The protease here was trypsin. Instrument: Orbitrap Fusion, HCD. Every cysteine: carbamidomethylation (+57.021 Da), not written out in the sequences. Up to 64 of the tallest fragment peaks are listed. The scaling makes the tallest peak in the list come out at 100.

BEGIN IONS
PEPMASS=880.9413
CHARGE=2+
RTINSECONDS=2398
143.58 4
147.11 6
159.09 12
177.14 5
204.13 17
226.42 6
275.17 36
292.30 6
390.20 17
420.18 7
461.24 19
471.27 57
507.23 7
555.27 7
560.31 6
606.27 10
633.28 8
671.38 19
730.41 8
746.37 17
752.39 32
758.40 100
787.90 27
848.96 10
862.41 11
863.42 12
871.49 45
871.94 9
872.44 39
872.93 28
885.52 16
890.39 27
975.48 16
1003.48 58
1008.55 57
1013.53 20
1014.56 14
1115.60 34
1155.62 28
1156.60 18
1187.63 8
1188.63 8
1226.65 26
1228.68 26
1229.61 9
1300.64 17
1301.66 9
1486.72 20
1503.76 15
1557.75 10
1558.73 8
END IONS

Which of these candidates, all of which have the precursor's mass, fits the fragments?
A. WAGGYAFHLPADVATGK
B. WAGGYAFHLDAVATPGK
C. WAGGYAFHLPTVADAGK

C (WAGGYAFHLPTVADAGK).

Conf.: high
Marked peaks:
- y1, 147.11
- imm. W, 159.09
- y2, 204.13
- y3, 275.17
- y4, 390.20
- y5, 461.24
- internal PTVADA, 555.27
- y6, 560.31
- b6, 606.27
- y15^2, 752.39
- y8, 758.40
- y16^2, 787.90
- y9, 871.49
- precursor-H2O^2, 871.94
- precursor-NH3^2, 872.44
- b8, 890.39
- a9, 975.48
- b9, 1003.48
- y10, 1008.55
- y11, 1155.62
- y12, 1226.65
- b12, 1300.64
- b14, 1486.72
- y15, 1503.76
- b15, 1557.75